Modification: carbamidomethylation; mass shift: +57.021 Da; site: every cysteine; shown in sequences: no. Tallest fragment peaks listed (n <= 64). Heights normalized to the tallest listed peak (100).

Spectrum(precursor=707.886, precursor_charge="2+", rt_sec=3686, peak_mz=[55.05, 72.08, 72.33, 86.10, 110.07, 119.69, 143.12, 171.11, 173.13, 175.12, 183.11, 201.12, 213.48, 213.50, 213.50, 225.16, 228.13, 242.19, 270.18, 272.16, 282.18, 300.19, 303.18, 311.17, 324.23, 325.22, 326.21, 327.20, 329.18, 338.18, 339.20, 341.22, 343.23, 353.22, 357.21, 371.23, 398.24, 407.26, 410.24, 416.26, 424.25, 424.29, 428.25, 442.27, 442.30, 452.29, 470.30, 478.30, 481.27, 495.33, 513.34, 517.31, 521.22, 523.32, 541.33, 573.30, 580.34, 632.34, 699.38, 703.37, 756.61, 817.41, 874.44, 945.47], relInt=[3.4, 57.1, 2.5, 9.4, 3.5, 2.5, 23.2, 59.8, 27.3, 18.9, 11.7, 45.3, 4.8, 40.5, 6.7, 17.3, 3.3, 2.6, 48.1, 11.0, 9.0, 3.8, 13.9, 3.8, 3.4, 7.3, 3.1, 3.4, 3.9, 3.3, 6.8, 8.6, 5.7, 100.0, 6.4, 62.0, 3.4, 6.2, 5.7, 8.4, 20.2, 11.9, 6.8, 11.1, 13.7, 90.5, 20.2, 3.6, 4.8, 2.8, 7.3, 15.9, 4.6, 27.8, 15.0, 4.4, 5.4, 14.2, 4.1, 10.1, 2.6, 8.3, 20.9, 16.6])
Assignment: GIVTVAGNADTLQR
Est. probability: 99%
Competing matches: nothing close
Monoisotopic mass: 1413.7576 Da; Matched intensity: 79%; Bonds covered: 12 of 13; Protein: Alpha 1,2-mannosyltransferase (CNAG_00873, J9VP95); Position in protein: 254-267; Protein's organism: Cryptococcus neoformans; Measured neutral mass: 1413.757 Da; Order not fixed by the main ion series: G1-I2
Fragment ions: 72.08 = immonium V, 86.10 = immonium L/I, 143.12 = a2, 171.11 = b2, 173.13 = VT-CO internal, 175.12 = y1, 183.11 = VT-H2O internal, 201.12 = VT internal, 228.13 = VAG internal, 242.19 = a3, 270.18 = b3, 272.16 = TVA internal, 282.18 = VTV-H2O internal, 300.19 = VTV internal, 303.18 = y2, 329.18 = TVAG internal, 343.23 = a4, 353.22 = b4-H2O, 371.23 = b4, 416.26 = y3, 442.30 = a5, 452.29 = b5-H2O, 470.30 = b5, 513.34 = a6, 517.31 = y4, 523.32 = b6-H2O, 541.33 = b6, 573.30 = y11²⁺, 580.34 = b7-H2O, 632.34 = y5, 703.37 = y6, 817.41 = y7, 874.44 = y8, 945.47 = y9

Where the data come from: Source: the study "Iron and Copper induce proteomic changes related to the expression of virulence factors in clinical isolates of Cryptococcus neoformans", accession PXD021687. The biological source of the sample is Cryptococcus neoformans VNI. Conditions of this sample: strain: clinical isolate 2807 (VNI); material: cytoplasmic protein extract of yeast cells; medium: minimal medium. Peptides were generated by digestion with trypsin. Data were collected on Q Exactive HF.